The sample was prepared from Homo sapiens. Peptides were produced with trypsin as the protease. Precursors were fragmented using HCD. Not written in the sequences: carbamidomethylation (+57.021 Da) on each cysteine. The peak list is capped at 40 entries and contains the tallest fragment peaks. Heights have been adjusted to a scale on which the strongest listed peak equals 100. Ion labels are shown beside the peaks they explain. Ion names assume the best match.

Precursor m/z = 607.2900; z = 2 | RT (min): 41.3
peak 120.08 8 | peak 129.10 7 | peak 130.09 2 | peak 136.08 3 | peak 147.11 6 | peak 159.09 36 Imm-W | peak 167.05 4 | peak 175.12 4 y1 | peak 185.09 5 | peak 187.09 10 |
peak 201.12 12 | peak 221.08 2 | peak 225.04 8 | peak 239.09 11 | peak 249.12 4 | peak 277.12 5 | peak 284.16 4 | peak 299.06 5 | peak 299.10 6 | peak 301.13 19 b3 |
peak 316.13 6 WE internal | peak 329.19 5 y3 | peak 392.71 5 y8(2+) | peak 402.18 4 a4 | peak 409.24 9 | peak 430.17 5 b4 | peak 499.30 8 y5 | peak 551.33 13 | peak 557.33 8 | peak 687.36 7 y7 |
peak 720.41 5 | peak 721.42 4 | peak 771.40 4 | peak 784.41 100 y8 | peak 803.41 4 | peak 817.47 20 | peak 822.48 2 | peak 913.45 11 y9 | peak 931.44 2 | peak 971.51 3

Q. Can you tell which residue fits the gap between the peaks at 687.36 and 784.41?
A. Peak-to-peak difference 97.05; matches proline (P), residue mass 97.05.

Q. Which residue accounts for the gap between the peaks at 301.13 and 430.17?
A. Spacing 129.04 -> glutamate (E), residue mass 129.04.

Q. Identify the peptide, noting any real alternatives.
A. GGWEPGMGLGPR [0.99]